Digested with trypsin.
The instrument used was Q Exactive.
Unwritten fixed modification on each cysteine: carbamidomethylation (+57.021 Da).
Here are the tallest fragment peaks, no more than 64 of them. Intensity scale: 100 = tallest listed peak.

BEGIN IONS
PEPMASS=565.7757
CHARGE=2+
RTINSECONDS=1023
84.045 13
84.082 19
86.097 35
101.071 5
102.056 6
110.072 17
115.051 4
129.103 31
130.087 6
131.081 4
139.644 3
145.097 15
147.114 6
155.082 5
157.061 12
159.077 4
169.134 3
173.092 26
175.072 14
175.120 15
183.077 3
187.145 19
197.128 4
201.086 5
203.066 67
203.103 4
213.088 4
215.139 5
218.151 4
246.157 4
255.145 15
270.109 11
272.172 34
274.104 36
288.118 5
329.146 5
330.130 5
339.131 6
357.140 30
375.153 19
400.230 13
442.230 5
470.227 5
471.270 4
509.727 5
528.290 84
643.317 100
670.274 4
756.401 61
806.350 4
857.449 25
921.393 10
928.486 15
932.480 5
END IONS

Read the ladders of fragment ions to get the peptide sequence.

The uncharged mass of the precursor at m/z 565.7757 (2+) is 1129.537 Da.

y series, reading in from the C-terminus, initial value water plus a proton (19.018):
y1 175.120: +156.102 = R
y2 272.172: +97.052 = P
y3 400.230: +128.058 = Q
y4 471.270: +71.040 = A
y5 528.290: +57.020 = G
y6 643.317: +115.027 = D
y7 756.401: +113.084 = L/I
y8 857.449: +101.048 = T
y9 928.486: +71.037 = A
What is left from the last y ion to MH+: 202.06 = possibly A + M, or D + S

b series, read from the N-terminus, starting from a proton (1.007):
b2 203.066: +202.059 = possibly A + M, or D + S
b3 274.104: +71.038 = A
b4 375.153: +101.049 = T

What the steps support is [gap 202.059]ATLDGAQPR; they leave the rest open. Any L could be I.

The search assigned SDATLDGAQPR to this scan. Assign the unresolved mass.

202.059: SD, 202.059 by calculation
The whole peptide comes to 1129.536 Da, against 1129.537 measured.

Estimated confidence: 99%
Peak identities: 84.045 -> immonium Q-NH3, 86.097 -> immonium L/I, 101.071 -> immonium Q, 145.097 -> AT-CO internal, 155.082 -> AT-H2O internal, 173.092 -> AT internal, 175.072 -> a2, 175.120 -> y1, 187.145 -> TL-CO internal, 197.128 -> TL-H2O internal, 203.066 -> b2, 215.139 -> TL internal, 255.145 -> y2-NH3, 270.109 -> DAT-H2O internal, 272.172 -> y2, 274.104 -> b3, 288.118 -> DAT internal, 357.140 -> b4-H2O, 375.153 -> b4, 400.230 -> y3, 470.227 -> b5-H2O, 471.270 -> y4, 528.290 -> y5, 643.317 -> y6, 756.401 -> y7, 857.449 -> y8, 928.486 -> y9